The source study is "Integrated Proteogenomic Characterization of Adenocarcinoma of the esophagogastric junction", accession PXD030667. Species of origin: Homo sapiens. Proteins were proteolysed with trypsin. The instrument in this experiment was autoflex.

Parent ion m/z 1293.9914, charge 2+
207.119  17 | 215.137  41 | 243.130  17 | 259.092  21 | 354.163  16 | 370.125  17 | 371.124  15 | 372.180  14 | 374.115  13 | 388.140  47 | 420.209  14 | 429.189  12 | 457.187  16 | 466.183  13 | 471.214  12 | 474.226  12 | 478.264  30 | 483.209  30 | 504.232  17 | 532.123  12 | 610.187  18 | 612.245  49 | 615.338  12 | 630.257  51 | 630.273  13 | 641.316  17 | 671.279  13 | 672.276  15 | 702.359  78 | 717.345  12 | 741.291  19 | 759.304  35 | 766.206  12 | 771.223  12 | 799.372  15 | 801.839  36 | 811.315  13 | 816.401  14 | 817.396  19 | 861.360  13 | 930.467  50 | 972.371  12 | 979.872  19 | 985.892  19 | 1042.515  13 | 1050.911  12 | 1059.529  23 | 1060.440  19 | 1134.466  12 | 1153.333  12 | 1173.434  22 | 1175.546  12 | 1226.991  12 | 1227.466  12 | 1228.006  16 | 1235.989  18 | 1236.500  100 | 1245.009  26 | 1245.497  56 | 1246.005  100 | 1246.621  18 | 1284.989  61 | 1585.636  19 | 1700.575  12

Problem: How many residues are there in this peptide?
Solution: 21 residues long.

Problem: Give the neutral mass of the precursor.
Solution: The calculation (m/z − 1.00728) × 2 returns 2585.968 Da.

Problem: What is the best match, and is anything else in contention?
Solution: ELEEEEENS(ph)DEDELDSHTMVK (prob. 0.99)

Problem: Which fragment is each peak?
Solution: y_6 at 702.359, parent-H2O++ at 1284.989, b_5 at 630.257, y_8 at 930.467, b_5-H2O at 612.245, a_2 at 215.137, b_6 at 759.304, b_4-H2O at 483.209, y_4 at 478.264, parent-H3PO4++ at 1245.009, y_9 at 1059.529, b_6-H2O at 741.291, y_7 at 817.396, y_13 at 1585.636, b_2 at 243.130, int. SHTM at 457.187, b_3-H2O at 354.163, y_7-H2O at 799.372, b_3 at 372.180, y_5 at 615.338

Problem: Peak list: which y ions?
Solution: y4, y5, y6, y7, y8, y9 and y13.

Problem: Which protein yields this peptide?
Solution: Serine/threonine-protein kinase 3 (STK3, Q13188), residues 308 to 328.

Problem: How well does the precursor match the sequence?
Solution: Compared with the calculated m/z (1293.9993), the error amounts to -6.1 ppm.